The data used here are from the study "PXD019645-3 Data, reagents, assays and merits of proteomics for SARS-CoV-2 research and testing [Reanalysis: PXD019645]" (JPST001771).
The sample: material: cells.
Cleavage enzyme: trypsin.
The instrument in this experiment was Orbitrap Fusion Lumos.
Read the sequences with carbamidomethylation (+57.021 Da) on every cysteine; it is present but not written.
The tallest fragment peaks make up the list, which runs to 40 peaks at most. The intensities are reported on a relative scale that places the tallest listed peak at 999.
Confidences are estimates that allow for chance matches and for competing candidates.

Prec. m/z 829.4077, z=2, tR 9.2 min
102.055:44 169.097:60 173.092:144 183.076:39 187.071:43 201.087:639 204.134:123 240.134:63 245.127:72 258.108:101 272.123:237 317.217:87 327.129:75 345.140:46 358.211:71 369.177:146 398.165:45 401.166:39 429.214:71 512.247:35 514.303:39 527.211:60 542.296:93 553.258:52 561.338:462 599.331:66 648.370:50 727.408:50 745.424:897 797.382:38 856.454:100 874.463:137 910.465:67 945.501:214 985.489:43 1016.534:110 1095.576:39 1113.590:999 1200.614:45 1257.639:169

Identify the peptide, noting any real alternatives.
AEAEGSPAAEPSPFLGK (confident, 99%)

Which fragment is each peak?
immonium E 102.055
int(PA) 169.097
a(2) 173.092
b(2)-H2O 183.076
int(EG) 187.071
b(2) 201.087
y(2) 204.134
int(PAA) 240.134
int(PF) 245.127
int(AEG) 258.108
b(3) 272.123
y(3) 317.217
int(AEGS) 345.140
int(PFL) 358.211
int(PAAE) 369.177
b(4) 401.166
int(PSPF) 429.214
b(6)-H2O 527.211
int(PSPFL) 542.296
int(PAAEPS) 553.258
y(5) 561.338
y(6) 648.370
y(7)-H2O 727.408
y(7) 745.424
y(8)-H2O 856.454
y(8) 874.463
y(9) 945.501
y(10) 1016.534
y(11)-H2O 1095.576
y(11) 1113.590
y(12) 1200.614
y(13) 1257.639

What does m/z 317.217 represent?
m/z 317.217 is y(3): the last 3 residues (LGK), charge 1+.

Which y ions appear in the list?
y2, y3, y5, y6, y7, y8, y9, y10, y11, y12 and y13.

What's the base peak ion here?
m/z 1113.590 corresponds to y(11), i.e. the last 11 residues (PAAEPSPFLGK), charge 1+.